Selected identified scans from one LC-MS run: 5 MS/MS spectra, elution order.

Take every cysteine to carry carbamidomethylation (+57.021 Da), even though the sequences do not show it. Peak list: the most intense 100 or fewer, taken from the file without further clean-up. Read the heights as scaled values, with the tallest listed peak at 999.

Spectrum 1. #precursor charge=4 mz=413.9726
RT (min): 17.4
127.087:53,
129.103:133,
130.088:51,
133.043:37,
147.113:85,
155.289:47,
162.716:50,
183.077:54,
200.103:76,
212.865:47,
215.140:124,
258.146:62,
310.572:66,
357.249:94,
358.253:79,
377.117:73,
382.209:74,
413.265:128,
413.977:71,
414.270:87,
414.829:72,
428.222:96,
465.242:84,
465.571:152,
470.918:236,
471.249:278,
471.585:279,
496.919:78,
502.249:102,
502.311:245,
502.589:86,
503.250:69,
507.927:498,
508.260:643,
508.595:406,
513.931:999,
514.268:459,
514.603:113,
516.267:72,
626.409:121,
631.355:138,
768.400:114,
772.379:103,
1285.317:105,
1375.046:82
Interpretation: LENMRLQHEQRAK
Confidence in the match: very strong
Other contenders: none
Intensity explained: 44%
Peaks accounted for:
147.113	y1
502.311	y4
631.355	y5
470.918	y11+++
513.931	y12+++
129.103	y1-H2O
130.088	y1-NH3
215.140	a2
471.249	y11+++ M+1
471.585	y11+++ M+2
514.268	y12+++ M+1
514.603	y12+++ M+2

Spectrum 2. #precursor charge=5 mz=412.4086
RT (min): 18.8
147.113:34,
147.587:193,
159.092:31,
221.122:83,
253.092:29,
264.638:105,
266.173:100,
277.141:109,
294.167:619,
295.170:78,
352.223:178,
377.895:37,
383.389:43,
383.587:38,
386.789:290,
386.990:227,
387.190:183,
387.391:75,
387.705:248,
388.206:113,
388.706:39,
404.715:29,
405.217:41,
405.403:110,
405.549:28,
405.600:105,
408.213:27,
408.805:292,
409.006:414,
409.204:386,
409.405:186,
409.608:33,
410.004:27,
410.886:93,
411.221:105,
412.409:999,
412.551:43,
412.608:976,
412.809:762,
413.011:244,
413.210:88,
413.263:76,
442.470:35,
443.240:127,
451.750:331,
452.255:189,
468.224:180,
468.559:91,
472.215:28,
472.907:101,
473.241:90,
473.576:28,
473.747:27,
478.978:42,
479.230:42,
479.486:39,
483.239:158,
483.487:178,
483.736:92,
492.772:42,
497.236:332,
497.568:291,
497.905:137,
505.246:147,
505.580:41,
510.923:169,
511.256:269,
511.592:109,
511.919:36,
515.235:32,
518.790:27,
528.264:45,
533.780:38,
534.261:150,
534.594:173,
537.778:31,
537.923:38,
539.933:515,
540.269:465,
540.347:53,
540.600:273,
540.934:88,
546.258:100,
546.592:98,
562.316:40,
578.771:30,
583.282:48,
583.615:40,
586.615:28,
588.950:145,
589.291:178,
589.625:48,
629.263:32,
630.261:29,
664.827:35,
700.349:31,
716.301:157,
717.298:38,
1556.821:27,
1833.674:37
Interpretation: RHFSNADRGDWQRERK
Confidence in the match: strong
Other contenders: none
Intensity explained: 63%
Peaks accounted for:
147.113	y1
451.750	y6++
537.778	y8++
472.907	y11+++
510.923	y12+++
539.933	y13+++
588.950	y14+++
294.167	b2
147.587	b2++
221.122	b3++
528.264	b4
264.638	b4++
578.771	b10++
443.240	y6-NH3++
664.827	y10-NH3++
700.349	y11-NH3++
277.141	b2-NH3
266.173	a2
408.805	precursor-H2O^5
409.006	precursor-NH3^5
412.409	precursor^5
515.235	internal-RGDW
159.092	imm. W
295.170	b2 M+1
409.204	precursor-NH3^5 M+1
409.405	precursor-NH3^5 M+2
409.608	precursor-NH3^5 M+3
412.608	precursor^5 M+1
412.809	precursor^5 M+2
413.011	precursor^5 M+3
452.255	y6++ M+1
473.241	y11+++ M+1
473.576	y11+++ M+2
511.256	y12+++ M+1
511.592	y12+++ M+2
540.269	y13+++ M+1
540.600	y13+++ M+2
540.934	y13+++ M+3
589.291	y14+++ M+1
589.625	y14+++ M+2

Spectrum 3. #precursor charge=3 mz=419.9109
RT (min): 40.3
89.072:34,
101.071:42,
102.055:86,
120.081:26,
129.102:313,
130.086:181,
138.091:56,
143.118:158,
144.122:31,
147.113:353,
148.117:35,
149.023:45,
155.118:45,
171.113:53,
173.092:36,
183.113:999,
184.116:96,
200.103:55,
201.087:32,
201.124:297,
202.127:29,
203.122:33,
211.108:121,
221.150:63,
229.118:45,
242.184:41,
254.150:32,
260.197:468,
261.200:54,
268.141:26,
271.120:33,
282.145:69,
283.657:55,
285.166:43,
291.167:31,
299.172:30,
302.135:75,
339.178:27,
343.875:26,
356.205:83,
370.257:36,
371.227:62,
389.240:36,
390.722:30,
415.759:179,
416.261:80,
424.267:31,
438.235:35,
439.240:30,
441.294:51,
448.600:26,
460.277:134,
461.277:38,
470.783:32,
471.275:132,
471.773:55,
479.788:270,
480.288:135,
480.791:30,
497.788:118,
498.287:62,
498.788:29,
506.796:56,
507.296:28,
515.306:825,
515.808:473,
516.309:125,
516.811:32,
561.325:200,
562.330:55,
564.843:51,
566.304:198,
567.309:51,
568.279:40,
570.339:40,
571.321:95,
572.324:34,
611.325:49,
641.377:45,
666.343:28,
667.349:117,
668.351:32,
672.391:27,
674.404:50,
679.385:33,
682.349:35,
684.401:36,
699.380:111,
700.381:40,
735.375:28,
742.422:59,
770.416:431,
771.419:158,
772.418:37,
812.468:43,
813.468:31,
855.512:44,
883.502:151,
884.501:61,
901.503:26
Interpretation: EVAQRITAELK
Confidence in the match: very strong
Other contenders: none
Intensity explained: 62%
Peaks accounted for:
147.113	y1
260.197	y2
389.240	y3
460.277	y4
561.325	y5
674.404	y6
415.759	y7++
479.788	y8++
515.306	y9++
343.875	y9+++
564.843	y10++
229.118	b2
129.102	y1-H2O
130.086	y1-NH3
242.184	y2-H2O
371.227	y3-H2O
470.783	y8-H2O++
471.275	y8-NH3++
506.796	y9-NH3++
211.108	b2-H2O
282.145	b3-H2O
566.304	b5-H2O
283.657	b5-H2O++
679.385	b6-H2O
390.722	b7-H2O++
102.055	a1
201.124	a2
143.118	internal-VA-CO
171.113	internal-VA
173.092	internal-TA
200.103	internal-AQ
201.087	internal-AE
285.166	internal-QR
299.172	internal-VAQ
302.135	internal-TAE
356.205	internal-AQR
101.071	imm. Q
144.122	internal-VA-CO M+1
148.117	y1 M+1
202.127	a2 M+1
261.200	y2 M+1
416.261	y7++ M+1
461.277	y4 M+1
471.773	y8-NH3++ M+1
480.288	y8++ M+1
480.791	y8++ M+2
507.296	y9-NH3++ M+1
515.808	y9++ M+1
516.309	y9++ M+2
516.811	y9++ M+3
562.330	y5 M+1
567.309	b5-H2O M+1

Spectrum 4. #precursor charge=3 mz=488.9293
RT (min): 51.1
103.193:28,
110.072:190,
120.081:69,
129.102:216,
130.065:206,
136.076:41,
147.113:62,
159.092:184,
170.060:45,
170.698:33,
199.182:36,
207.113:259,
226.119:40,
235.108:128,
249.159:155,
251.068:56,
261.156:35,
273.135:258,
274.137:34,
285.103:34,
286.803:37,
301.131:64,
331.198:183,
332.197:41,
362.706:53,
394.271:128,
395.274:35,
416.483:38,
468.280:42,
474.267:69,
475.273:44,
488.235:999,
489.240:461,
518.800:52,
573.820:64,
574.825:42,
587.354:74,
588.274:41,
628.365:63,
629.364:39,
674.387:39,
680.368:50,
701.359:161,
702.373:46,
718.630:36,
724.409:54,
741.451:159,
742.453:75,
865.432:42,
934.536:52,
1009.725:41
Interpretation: NWQTPLHIAAANK via the M+1 peak
Confidence in the match: strong
Other contenders: none
Intensity explained: 27%
Peaks accounted for:
147.113	y1
261.156	y2
332.197	y3
474.267	y5
587.354	y6
724.409	y7
362.706	y7++
934.536	y9
301.131	b2
129.102	y1-H2O
573.820	y11-NH3++
273.135	a2
110.072	imm. H
159.092	imm. W
274.137	a2 M+1
475.273	y5 M+1

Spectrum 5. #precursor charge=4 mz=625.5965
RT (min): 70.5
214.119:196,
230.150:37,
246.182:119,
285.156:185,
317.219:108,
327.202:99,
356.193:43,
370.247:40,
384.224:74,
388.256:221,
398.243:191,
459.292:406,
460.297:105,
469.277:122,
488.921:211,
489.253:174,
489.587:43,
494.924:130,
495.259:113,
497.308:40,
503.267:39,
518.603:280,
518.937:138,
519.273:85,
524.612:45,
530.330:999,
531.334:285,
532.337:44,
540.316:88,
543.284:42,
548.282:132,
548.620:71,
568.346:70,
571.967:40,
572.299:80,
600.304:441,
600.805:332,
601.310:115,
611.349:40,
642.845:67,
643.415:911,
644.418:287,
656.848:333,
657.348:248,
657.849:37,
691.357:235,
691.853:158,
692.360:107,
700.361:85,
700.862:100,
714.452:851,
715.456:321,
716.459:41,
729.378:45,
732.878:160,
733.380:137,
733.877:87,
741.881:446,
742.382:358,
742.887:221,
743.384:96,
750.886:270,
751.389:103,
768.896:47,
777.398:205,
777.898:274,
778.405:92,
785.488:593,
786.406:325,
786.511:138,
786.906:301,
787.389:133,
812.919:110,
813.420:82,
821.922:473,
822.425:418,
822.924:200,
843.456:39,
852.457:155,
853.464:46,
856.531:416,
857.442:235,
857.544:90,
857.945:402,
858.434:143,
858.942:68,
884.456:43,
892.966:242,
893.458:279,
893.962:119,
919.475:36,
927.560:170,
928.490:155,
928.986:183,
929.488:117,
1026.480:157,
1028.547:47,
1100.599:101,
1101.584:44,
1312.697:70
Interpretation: TKVERDIGEGNLSTAAAAALAAAAVK via the M+1 peak
Confidence in the match: strong
Other contenders: none
Intensity explained: 79%
Peaks accounted for:
246.182	y2
317.219	y3
388.256	y4
459.292	y5
530.330	y6
643.415	y7
714.452	y8
785.488	y9
856.531	y10
927.560	y11
230.150	b2
1028.547	b9
543.284	b10++
600.304	b11++
1312.697	b12
656.848	b12++
700.361	b13++
750.886	b14++
786.406	b15++
524.612	b15+++
821.922	b16++
548.282	b16+++
857.442	b17++
571.967	b17+++
892.966	b18++
928.490	b19++
370.247	y4-H2O
356.193	b6-H2O++
691.357	b13-H2O++
741.881	b14-H2O++
777.398	b15-H2O++
777.898	b15-NH3++
812.919	b16-H2O++
884.456	b18-NH3++
919.475	b19-H2O++
214.119	internal-AAA
285.156	internal-GNL
327.202	internal-AAAL
460.297	y5 M+1
531.334	y6 M+1
532.337	y6 M+2
548.620	b16+++ M+1
572.299	b17+++ M+1
600.805	b11++ M+1
601.310	b11++ M+2
644.418	y7 M+1
657.348	b12++ M+1
657.849	b12++ M+2
691.853	b13-H2O++ M+1
692.360	b13-H2O++ M+2
700.862	b13++ M+1
715.456	y8 M+1
716.459	y8 M+2
742.382	b14-H2O++ M+1
742.887	b14-H2O++ M+2
743.384	b14-H2O++ M+3
751.389	b14++ M+1
778.405	b15-NH3++ M+1
786.906	b15++ M+1
813.420	b16-H2O++ M+1
822.425	b16++ M+1
822.924	b16++ M+2
857.945	b17++ M+1
928.986	b19++ M+1
929.488	b19++ M+2

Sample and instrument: In terms of species, the sample is from Homo sapiens. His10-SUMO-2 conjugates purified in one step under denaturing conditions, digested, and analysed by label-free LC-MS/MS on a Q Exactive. Sample details: strain: U2OS; extract: His10-SUMO-2 conjugate purification (denaturing). Enzymatic digestion was performed using trypsin. Peptides were fragmented with HCD.